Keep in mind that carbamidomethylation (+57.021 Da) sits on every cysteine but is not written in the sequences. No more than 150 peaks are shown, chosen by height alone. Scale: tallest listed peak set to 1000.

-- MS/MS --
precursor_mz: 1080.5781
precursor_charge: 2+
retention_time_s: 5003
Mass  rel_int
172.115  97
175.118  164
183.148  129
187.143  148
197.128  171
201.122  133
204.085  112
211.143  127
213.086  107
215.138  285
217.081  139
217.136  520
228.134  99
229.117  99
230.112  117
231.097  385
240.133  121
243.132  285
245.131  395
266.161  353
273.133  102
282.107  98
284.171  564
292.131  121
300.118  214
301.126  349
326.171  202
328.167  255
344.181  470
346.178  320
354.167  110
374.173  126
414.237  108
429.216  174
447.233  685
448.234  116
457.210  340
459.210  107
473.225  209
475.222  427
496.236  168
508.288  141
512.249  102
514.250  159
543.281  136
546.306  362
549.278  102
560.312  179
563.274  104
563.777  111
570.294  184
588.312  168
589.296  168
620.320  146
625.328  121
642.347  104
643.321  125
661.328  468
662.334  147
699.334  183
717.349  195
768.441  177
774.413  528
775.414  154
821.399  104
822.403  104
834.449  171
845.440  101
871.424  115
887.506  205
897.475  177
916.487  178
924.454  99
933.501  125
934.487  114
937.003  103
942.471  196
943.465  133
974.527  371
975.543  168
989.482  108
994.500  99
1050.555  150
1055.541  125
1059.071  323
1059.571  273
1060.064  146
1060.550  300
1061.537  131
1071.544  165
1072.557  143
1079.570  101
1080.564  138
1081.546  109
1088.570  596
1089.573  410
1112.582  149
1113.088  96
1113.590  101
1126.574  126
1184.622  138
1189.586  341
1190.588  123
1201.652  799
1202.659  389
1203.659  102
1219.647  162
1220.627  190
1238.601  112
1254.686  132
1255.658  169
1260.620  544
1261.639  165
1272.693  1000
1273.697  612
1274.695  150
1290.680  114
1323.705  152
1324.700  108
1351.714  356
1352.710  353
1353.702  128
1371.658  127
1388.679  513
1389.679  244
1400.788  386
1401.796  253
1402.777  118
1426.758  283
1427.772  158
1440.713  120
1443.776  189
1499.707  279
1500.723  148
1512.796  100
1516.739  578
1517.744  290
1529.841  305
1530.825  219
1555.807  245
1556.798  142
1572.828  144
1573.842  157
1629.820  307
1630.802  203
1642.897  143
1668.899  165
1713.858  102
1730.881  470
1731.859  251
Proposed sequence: MLTELEK(+43.01)ALNSIIDVYHK
Estimated confidence: high
Modifications: carbamylation on K7
Formula: C96H158N24O30S
Theoretical neutral mass: 2159.1296 Da
Error: +5.6 ppm
Intensity explained: 51%
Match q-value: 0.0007
Neutral mass: 2159.142 Da
Residues the ladder does not order: M1-L2, S11-I12, H17-K18
Matched peaks: 187.143 internal-LT-CO, 197.128 internal-LT-H2O, 201.122 internal-SI, 213.086 internal-TE-H2O, 215.138 internal-LT, 217.136 a2, 228.134 internal-LN, 229.117 internal-ID, 231.097 internal-TE, 243.132 internal-EL, 245.131 b2, 266.161 y2-H2O, 273.133 internal-YH-CO, 284.171 y2, 301.126 internal-YH, 326.171 internal-LTE-H2O, 328.167 b3-H2O, 344.181 internal-LTE, 346.178 b3, 447.233 y3, 448.234 y3 iso1, 457.210 b4-H2O, 473.225 internal-TELE, 475.222 b4, 546.306 y4, 570.294 b5-H2O, 643.321 y5-H2O, 661.328 y5, 662.334 y5 iso1, 699.334 b6-H2O, 717.349 b6, 774.413 y6, 775.414 y6 iso1, 834.449 y14-H2O++, 871.424 b7-NH3, 974.527 y8, 1055.541 b9-NH3, 1071.544 y9-NH3, 1072.557 y9-NH3 iso1, 1080.564 prec++, 1088.570 y9, 1089.573 y9 iso1, 1184.622 y10-NH3, 1201.652 y10, 1202.659 y10 iso1, 1203.659 y10 iso2, 1254.686 y11-H2O, 1255.658 y11-NH3, 1272.693 y11, 1273.697 y11 iso1, 1274.695 y11 iso2, 1426.758 y12-NH3, 1427.772 y12-NH3 iso1, 1443.776 y12, 1555.807 y13-NH3, 1556.798 y13-NH3 iso1, 1572.828 y13, 1573.842 y13 iso1, 1668.899 y14-NH3

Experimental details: The sample was prepared from Homo sapiens. Sample details: material: saliva. The protease here was trypsin. The instrument was Q Exactive, and the fragmentation method was HCD.